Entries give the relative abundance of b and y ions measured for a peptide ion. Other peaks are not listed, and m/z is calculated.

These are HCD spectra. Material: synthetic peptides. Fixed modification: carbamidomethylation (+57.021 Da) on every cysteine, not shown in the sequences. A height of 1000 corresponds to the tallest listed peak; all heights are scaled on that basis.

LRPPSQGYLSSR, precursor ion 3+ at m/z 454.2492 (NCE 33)
175.0951  15 = y3 2+
175.1190  336 = y1
231.6372  19 = y4 2+
232.6526  25 = b4 2+
262.1510  142 = y2
270.1924  336 = b2
276.1686  24 = b5 2+
340.1979  41 = b6 2+
349.1830  874 = y3
367.2452  186 = b3
368.7086  78 = b7 2+
450.2403  51 = b8 2+
462.2671  1000 = y4
497.7513  53 = y9 2+
546.2776  398 = y10 2+
551.3300  262 = b5
624.3282  52 = y11 2+
625.3304  285 = y5
679.3886  92 = b6
682.3519  759 = y6
736.4100  426 = b7
810.4105  65 = y7
897.4424  55 = y8
899.4734  114 = b8
994.4952  46 = y9

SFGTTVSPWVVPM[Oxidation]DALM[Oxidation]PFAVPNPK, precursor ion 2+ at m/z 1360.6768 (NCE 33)
147.1128  481 = y1
235.1077  547 = b2
244.1656  532 = y2
455.2613  1000 = y4

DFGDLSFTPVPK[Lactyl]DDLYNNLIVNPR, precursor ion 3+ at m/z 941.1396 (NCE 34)
175.1190  1000 = y1
263.1026  249 = b2
272.1717  779 = y2
320.1241  814 = b3
435.1510  356 = b4
485.2831  579 = y4
598.3671  644 = y5
825.4941  294 = y7
871.9572  325 = y14 2+
1079.5044  246 = b10
1102.6003  369 = y9

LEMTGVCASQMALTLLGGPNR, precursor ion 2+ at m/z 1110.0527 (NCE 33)
175.1190  837 = y1
243.1339  812 = b2
374.1744  152 = b3
386.2146  182 = y3
443.2361  301 = y4
500.2576  1000 = y5
532.2435  134 = b5
613.3416  420 = y6
726.4257  384 = y7
827.4734  757 = y8
940.5574  423 = y9
1011.5945  904 = y10
1142.6350  462 = y11
1270.6936  185 = y12
1357.7256  641 = y13
1428.7628  771 = y14
1588.7935  659 = y15

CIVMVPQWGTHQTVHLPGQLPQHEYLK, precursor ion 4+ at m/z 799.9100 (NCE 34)
147.1128  158 = y1
260.1969  68 = y2
274.1220  732 = b2
373.1904  567 = b3
423.2602  85 = y3
504.2309  178 = b4
514.2822  38 = y8 2+
552.3028  37 = y4
603.2993  64 = b5
655.3486  332 = y11 2+
689.3617  105 = y5
711.8906  69 = y12 2+
865.4470  149 = y22 3+
914.4730  598 = y7
944.5074  122 = y16 2+
1013.0369  46 = y17 2+
1017.5091  82 = b26 3+
1027.5571  86 = y8
1092.0714  119 = y19 2+
1172.5591  231 = b10
1185.1111  108 = y20 2+
1212.6372  84 = y10
1297.6667  266 = y22 2+
1309.6899  1000 = y11
1347.2009  41 = y23 2+
1422.7739  50 = y12
1559.8329  64 = y13

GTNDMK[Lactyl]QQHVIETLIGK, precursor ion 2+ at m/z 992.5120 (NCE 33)
147.1128  229 = y1
159.0764  51 = b2
204.1343  1000 = y2
273.1194  30 = b3
317.2183  540 = y3
388.1463  222 = b4
430.3024  199 = y4
519.1868  122 = b5
531.3501  258 = y5
556.7431  41 = b9 2+
606.2773  147 = b10 2+
660.3926  226 = y6
662.8193  50 = b11 2+
719.3029  132 = b6
727.3406  44 = b12 2+
733.4223  50 = y12 2+
773.4767  249 = y7
777.8645  110 = b13 2+
798.9425  83 = y13 2+
847.3615  50 = b7
856.4560  67 = y14 2+
872.5452  91 = y8
913.4775  52 = y15 2+
975.4200  64 = b8
1009.6041  246 = y9
1112.4789  280 = b9
1137.6626  120 = y10
1211.5474  403 = b10
1265.7212  141 = y11
1324.6315  235 = b11
1453.6740  195 = b12
1465.8373  86 = y12
1554.7217  138 = b13
1667.8058  110 = b14
1780.8898  69 = b15